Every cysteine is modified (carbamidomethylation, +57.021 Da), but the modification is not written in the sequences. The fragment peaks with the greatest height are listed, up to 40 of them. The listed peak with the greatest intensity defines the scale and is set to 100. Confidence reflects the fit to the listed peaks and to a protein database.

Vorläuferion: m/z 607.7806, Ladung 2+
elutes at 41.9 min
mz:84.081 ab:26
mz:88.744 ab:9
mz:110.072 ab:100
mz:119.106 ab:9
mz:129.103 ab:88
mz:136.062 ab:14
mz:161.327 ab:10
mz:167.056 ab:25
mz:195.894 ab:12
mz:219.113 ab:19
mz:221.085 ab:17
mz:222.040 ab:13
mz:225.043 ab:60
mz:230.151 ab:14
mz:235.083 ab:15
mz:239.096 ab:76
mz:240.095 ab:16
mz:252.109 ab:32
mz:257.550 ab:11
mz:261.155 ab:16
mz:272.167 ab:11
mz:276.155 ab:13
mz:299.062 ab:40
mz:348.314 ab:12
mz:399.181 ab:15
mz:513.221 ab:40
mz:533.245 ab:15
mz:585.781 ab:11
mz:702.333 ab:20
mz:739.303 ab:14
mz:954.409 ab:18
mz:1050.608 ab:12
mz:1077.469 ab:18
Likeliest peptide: HNFNPENTKN
Confidence: confident
Also possible: nothing close
PTMs: none
Calculated mass: 1213.5476 Da
Precursor mass error: -0.8 ppm
Share of listed intensity explained: 38%
Cleavages seen: 5 of 9
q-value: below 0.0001
Neutral mass: 1213.547 Da
Residues the ladder does not order: H1-N2, P5-E6, N7-T8, K9-N10
What each peak is: imm K-NH3 84.081, imm H 110.072, b2-NH3 235.083, b2 252.109, y2 261.155, b3 399.181, b4 513.221, b9-NH3^2 533.245, y6 702.333, b6 739.303, b8 954.409

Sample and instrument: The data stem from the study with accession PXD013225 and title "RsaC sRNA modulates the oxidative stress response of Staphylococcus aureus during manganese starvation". The biological source of the sample is Staphylococcus aureus. Cytoplasmic protein extracts from cells grown 6 h, trypsin digestion, label-free spectral count nanoLC-MS/MS (TripleTOF 5600 or Q Exactive), in triplicate. The sample: material: cytoplasmic proteins; method: label-free nanoLC-MS/MS. The protein sample was treated with trypsin for digestion.